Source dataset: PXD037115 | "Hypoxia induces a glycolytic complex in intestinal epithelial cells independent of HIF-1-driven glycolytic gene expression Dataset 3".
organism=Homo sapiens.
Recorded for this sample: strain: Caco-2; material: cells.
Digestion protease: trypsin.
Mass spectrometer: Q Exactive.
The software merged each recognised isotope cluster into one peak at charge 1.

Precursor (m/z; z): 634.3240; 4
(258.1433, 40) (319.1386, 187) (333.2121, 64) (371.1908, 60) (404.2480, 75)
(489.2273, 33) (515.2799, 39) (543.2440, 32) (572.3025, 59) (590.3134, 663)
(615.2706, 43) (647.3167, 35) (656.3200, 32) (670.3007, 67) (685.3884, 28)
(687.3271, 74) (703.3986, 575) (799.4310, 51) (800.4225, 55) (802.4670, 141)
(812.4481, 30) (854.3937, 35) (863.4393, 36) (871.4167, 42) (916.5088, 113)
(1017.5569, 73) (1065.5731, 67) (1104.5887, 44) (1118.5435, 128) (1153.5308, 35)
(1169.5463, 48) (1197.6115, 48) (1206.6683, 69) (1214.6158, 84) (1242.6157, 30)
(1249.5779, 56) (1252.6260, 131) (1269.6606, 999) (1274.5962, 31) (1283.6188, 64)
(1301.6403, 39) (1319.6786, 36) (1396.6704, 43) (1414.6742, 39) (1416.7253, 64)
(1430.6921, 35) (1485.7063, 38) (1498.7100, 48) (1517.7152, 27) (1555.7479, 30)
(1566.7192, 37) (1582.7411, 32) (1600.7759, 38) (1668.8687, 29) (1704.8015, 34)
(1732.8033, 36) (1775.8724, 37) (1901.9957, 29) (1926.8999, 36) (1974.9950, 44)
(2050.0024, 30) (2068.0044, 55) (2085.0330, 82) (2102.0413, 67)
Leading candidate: NGFIQSLKDDPSQSTNVLGEAK[+58.0055]K, moderate or NGFIQSLKDDPSQSTNVLGEAKK[+58.0055], very low
The site of the modification is ambiguous.
Observed mass: 2533.267 Da
Peak annotations (first sequence):
258.14  y4-H2O++
319.14  b3
333.21  y2
371.19  int(LGEA)
404.25  y3
515.28  y4-H2O
572.30  y5-H2O
590.31  y5
615.27  int(PSQSTN)
647.32  b6
685.39  y6-H2O
703.40  y6
802.47  y7
916.51  y8
1017.56  y9
1104.59  y10
1118.54  b10
1319.68  y12
1416.73  y13
1430.69  b13
1517.72  b14
1600.78  b15-H2O
1732.80  b16
1975.00  y18
2085.03  y19-H2O